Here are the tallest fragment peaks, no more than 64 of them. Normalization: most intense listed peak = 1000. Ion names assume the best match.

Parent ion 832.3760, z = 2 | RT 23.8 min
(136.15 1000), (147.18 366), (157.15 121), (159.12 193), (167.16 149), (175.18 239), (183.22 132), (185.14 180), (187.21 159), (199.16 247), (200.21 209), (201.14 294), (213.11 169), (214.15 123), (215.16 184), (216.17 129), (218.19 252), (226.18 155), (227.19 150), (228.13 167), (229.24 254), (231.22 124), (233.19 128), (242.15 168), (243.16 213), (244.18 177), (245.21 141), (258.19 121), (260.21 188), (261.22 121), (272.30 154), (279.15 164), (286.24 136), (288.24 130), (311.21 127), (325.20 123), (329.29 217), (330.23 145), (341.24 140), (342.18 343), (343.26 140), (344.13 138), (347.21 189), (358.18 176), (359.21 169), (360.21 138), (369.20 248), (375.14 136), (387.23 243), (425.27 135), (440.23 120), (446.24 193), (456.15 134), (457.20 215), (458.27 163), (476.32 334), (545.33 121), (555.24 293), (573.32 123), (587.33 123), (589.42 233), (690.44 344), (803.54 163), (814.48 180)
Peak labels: y1 +K at 147.18 | y2 +A at 218.19 | y3 +E at 347.21 | y4 +E at 476.32 | y5 +L at 589.42 | y6 +T at 690.44 | y7 +I at 803.54 | y10 2+ +NNN at 573.32 | y2-NH3 at 201.14 | y3-H2O at 329.29 | b3-NH3 at 387.23 | a2 at 213.11 | imm(Y) at 136.15
Likeliest peptide: (-17.03)-QEYDNNNITLEEAK
Probability: 0.99
PTMs: cyclisation to pyroglutamate on the N-terminus | Elemental formula: C70H106N18O29 | Calculated mass: 1662.7373 Da | From protein: Proteasome subunit alpha type (LOC113218560, A0A7M7L5A9) | Observed mass: 1662.737 Da

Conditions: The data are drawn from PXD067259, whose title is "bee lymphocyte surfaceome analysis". Material from Apis mellifera was analysed. The protein sample was treated with trypsin for digestion. The fragmentation method was HCD, and the measurements were made on Orbitrap Exploris 240. Fragments were measured at unit resolution, so match them within 0.5 m/z.